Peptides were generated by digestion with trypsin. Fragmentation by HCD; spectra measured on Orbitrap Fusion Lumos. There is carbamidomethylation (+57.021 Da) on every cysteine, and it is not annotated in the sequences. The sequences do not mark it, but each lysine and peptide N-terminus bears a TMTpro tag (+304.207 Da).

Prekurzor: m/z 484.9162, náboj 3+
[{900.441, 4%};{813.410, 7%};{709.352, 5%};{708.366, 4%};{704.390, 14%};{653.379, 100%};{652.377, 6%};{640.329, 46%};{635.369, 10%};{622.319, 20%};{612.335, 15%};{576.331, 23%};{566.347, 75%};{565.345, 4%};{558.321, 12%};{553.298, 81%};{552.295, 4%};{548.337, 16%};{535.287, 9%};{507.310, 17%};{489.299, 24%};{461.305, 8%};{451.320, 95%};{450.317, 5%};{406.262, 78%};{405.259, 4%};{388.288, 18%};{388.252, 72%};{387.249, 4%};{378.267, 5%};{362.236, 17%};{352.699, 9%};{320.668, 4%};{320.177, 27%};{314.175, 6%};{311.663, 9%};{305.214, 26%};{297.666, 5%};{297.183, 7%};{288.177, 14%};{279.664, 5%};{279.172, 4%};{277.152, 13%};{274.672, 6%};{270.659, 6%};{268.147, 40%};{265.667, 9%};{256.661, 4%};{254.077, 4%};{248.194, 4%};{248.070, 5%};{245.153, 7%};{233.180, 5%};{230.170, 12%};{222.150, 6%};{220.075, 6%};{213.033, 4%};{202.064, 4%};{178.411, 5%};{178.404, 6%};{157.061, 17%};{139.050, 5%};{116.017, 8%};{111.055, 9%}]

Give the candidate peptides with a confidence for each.
TM(ox)SCSDK
Estimated probability: 99%

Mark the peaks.
451.320 is y1, 566.347 is y2, 653.379 is y3, 813.410 is y4, 900.441 is y5, 406.262 is b1, 553.298 is b2, 640.329 is b3, 548.337 is y2-18, 274.672 is y2-18^2, 635.369 is y3-18, 489.299 is b2-64, 535.287 is b2-18, 576.331 is b3-64, 622.319 is b3-18, 378.267 is a1, 612.335 is a3, 220.075 is int SC-28, 248.070 is int SC, 305.214 is whole tag

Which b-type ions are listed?
b1, b2 and b3.

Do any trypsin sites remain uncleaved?
No, none.